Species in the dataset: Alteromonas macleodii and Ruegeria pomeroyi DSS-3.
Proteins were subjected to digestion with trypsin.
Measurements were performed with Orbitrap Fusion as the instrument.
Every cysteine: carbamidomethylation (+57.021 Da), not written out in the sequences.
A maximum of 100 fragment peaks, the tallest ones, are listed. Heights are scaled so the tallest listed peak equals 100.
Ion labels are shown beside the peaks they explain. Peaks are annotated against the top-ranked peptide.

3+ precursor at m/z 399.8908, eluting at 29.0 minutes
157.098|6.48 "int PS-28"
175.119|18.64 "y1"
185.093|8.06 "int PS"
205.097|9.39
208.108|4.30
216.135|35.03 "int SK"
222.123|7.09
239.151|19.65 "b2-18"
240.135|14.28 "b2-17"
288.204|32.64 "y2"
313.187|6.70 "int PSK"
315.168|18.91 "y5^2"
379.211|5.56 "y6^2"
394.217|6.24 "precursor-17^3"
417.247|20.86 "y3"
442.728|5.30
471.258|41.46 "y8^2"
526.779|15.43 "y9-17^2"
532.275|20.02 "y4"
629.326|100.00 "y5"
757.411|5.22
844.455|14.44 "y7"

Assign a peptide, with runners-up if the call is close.
KQPSKPDEIR
Certainty: almost certain

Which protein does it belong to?
Protein translocase subunit SecD (secD, Q5LR11, Ruegeria pomeroyi), residues 116 to 125.

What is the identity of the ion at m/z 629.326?
The peak at m/z 629.326 belongs to y5, i.e. the last 5 residues (PDEIR), charge 1+.

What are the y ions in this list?
y1, y2, y3, y4, y5, y6, y7 and y8.